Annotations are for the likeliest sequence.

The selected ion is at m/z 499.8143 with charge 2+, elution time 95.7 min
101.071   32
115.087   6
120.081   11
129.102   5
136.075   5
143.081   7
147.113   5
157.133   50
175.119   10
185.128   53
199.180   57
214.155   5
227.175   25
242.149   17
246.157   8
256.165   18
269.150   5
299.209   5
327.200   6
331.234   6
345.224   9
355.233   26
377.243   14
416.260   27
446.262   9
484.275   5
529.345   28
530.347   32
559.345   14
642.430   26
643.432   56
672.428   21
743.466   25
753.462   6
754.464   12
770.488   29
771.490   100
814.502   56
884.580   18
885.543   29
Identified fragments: 147.11 [y1], 331.23 [y3], 446.26 [y4], 559.35 [y5], 672.43 [y6], 743.47 [y7], 814.50 [y8], 885.54 [y9], 185.13 [b2], 256.17 [b3], 327.20 [b4], 129.10 [y1-H2O], 157.13 [a2], 299.21 [a4]
Matches:
- LAAALLDLAK [0.99]
Calculated mass: 997.6172 Da | Precursor error: -3.1 ppm | Explained intensity: 34% | Bond coverage: 8 of 9 | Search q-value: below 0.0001
Likely co-fragmented peptide: ILQLLAVAR [z=2] - 175.12 [y1], 227.18 [b2], 246.16 [y2], 345.22 [y3], 355.23 [b3], 416.26 [y4], 529.35 [y5], 642.43 [y6], 770.49 [y7]

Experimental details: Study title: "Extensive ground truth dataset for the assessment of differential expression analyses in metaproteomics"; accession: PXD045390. The proteins underwent trypsin digestion. MS instrument: Orbitrap Exploris 480 | fragmentation: HCD.